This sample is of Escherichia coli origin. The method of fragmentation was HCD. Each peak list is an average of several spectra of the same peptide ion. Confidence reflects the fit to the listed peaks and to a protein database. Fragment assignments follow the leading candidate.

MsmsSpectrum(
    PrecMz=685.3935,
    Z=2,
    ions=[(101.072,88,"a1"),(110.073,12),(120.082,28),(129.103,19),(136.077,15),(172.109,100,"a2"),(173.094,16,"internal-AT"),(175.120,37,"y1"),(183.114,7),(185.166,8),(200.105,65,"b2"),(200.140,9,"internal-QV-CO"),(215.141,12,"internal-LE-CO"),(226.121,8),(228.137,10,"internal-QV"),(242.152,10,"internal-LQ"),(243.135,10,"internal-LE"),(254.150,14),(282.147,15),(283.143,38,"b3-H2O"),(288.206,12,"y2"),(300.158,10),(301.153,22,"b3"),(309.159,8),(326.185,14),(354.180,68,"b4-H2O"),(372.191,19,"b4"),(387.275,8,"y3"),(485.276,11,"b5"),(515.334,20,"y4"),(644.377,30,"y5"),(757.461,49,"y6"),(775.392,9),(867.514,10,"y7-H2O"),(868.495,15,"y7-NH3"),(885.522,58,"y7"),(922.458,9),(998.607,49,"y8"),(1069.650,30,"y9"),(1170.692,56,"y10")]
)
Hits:
  [Carbamidomethyl]-AATALQLEQVLR: high, 99%
PTMs: carbamidomethylation on the N-terminus; Calculated mass: 1368.7725 Da; Explained intensity: 83%; Bond coverage: 10 of 11; Taxon: Escherichia coli